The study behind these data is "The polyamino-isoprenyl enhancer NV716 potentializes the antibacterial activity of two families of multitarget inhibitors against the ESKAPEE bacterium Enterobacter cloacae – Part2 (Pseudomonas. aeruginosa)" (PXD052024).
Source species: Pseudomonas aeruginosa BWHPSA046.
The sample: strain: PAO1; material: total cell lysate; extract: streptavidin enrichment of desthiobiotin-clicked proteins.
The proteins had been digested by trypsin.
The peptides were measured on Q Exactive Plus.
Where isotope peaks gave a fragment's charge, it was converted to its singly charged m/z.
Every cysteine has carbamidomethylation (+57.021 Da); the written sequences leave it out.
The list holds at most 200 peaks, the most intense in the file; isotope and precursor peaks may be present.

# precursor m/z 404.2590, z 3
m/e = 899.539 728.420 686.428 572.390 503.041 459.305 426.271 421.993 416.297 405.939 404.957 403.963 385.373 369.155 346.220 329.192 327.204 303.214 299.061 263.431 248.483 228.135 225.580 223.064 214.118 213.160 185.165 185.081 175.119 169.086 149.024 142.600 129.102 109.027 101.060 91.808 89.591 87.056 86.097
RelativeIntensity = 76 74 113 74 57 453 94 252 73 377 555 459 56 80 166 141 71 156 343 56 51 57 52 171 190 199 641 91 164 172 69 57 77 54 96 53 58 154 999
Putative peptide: LVVGGVNLIK[Carbamyl]R
Confidence: 0.90
Modifications: carbamylation on K10 | Monoisotopic mass: 1209.7557 Da | Mass error: -0.5 ppm | Intensity explained: 50% | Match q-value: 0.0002 | Protein's organism: Pseudomonas aeruginosa | Precursor neutral mass: 1209.755 Da | Order taken from the database: L1-V2
Fragment matches:
immonium L/I 86.097
immonium N 87.056
y1 175.119
a2 185.165
b2 213.160
internal VN 214.118
internal NL 228.135
internal VNL 327.204
y2-NH3 329.192
y2 346.220
b5 426.271
y3 459.305
y4 572.390
y5 686.428
y8 899.539